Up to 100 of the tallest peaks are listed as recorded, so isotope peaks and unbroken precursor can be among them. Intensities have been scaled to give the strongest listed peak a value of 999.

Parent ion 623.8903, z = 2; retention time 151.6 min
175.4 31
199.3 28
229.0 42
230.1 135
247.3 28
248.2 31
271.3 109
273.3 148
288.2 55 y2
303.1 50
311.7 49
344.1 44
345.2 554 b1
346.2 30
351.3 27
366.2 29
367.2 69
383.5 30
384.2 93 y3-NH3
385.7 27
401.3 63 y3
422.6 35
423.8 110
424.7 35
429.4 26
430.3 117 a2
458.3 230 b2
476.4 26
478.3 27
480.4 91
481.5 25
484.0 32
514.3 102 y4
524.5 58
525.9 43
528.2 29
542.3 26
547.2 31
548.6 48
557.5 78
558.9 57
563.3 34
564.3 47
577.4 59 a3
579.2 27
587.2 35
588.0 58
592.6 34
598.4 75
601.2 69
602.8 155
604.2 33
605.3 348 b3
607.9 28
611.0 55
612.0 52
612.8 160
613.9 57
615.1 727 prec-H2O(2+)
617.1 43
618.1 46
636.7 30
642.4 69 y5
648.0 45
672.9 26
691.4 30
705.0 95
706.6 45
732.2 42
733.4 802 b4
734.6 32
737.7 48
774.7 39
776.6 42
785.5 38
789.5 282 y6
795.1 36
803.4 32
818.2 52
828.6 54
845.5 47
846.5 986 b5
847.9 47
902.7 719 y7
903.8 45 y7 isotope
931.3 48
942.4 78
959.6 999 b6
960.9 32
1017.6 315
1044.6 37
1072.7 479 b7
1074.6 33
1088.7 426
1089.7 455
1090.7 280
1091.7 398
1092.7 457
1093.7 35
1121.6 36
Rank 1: [+229.1629]-DLFQLLLR
Estimated probability: 0.99
Modified residues: a TMT 6/10/11-plex tag on the N-terminus
Molecular formula: C56[13C]4H100N13[15N]O14
Theoretical neutral mass: 1245.7648 Da
Mass error: +1.0 ppm
Cleavages seen: 7 of 7
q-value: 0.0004
Protein: PH domain-containing protein (PAPYR_2006, A0ABQ8USC6)
Species: Paratrimastix pyriformis
Measured neutral mass: 1245.766 Da
Stretches of unproven order: none

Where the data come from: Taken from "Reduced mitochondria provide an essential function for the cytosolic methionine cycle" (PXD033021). The sample derives from Paratrimastix pyriformis. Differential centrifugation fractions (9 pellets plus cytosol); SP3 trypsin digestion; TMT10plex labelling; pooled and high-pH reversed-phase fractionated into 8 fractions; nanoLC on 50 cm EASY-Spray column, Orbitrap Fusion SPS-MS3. The sample: material: cells; tmt channels: differential centrifugation subcellular fractions (LOPIT). Digestion of the proteins employed trypsin. Instrument = Orbitrap Fusion; fragmentation = CID. The fragment scans are low resolution (about ±0.5 m/z).